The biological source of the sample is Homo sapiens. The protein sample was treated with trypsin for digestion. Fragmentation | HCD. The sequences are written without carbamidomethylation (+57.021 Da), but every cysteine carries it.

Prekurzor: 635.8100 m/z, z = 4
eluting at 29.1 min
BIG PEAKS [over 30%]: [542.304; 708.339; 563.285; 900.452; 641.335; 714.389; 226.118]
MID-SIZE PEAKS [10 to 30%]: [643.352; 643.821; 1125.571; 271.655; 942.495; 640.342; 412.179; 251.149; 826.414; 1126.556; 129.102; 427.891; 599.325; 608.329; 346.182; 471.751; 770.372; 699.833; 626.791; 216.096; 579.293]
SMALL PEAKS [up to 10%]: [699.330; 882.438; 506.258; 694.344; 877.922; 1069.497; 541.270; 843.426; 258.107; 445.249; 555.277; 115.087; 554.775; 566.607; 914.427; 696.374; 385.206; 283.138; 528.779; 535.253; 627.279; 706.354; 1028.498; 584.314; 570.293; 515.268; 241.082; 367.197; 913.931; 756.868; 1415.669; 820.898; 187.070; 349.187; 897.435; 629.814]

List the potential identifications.
RSKPDASSISQEEPQGEATPVGNR
Confidence: almost certain

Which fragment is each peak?
542.30 → y5
708.34 → b13^2+
563.29 → y11^2+
900.45 → y9
714.39 → y7
226.12 → internal-PQ
643.35 → y6
643.82 → b12^2+
1125.57 → y11
271.66 → y5^2+
942.50 → b9
412.18 → internal-EPQG
826.41 → y8-17
1126.56 → b22^2+
346.18 → y3
471.75 → b9^2+
699.83 → b13-17^2+
216.10 → internal-SQ
579.29 → b11^2+
699.33 → b20^3+
882.44 → y9-18
506.26 → b10-18^2+
843.43 → y8
258.11 → internal-QE
445.25 → y4
555.28 → y11-17^2+ isotope
554.78 → y11-17^2+
566.61 → b16^3+
914.43 → b17^2+ isotope
696.37 → y7-18
283.14 → internal-PQG
1028.50 → y10
584.31 → b5
570.29 → b11-18^2+
515.27 → b10^2+
913.93 → b17^2+
756.87 → b14^2+
1415.67 → b13
820.90 → b15^2+
187.07 → internal-DA
349.19 → y7-17^2+

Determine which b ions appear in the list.
b5, b9, b10, b11, b12, b13, b14, b15, b16, b17, b20 and b22.